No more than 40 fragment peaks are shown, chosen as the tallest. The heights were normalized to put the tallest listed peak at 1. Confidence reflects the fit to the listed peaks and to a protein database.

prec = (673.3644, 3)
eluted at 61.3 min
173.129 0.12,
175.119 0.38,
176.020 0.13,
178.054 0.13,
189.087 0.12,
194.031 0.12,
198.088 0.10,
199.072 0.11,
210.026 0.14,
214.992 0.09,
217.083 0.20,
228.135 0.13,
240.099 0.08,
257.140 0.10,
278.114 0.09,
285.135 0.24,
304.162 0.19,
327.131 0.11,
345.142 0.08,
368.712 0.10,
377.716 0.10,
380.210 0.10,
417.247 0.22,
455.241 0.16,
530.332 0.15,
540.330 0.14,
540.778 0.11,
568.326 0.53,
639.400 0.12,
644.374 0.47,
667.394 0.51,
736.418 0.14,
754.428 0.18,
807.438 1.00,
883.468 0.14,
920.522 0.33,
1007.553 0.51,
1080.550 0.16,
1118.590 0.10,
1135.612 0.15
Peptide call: HFLGLVSEQSLYNLLER
Assignment confidence: 99%
Modifications: none | Error: +4.0 ppm | Protein: Uncharacterized oxidoreductase YrpG (yrpG, A0A0S4KXN7) | Position in protein: 174-190 | Species: Candidatus Nitrospira | Order not fixed by the main ion series: H1-F2, L3-G4
Matched peaks:
175.119 → y1
189.087 → internal SE-CO
199.072 → internal SE-H2O
217.083 → internal SE
228.135 → internal NL
257.140 → a2
278.114 → internal YN
285.135 → b2
304.162 → y2
327.131 → internal SEQ-H2O
345.142 → internal SEQ
368.712 → b7-H2O++
377.716 → b7++
380.210 → b3-H2O
417.247 → y3
455.241 → b4
530.332 → y4
540.330 → a5
540.778 → b10-H2O++
568.326 → b5
639.400 → a6
644.374 → y5
667.394 → b6
736.418 → b7-H2O
754.428 → b7
807.438 → y6
883.468 → b8
920.522 → y7
1007.553 → y8
1080.550 → b10-H2O
1118.590 → y9-NH3
1135.612 → y9

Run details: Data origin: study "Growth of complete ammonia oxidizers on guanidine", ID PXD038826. Sample from Candidatus Nitrospira inopinata. The proteins underwent trypsin digestion. Instrument: Q Exactive HF, HCD.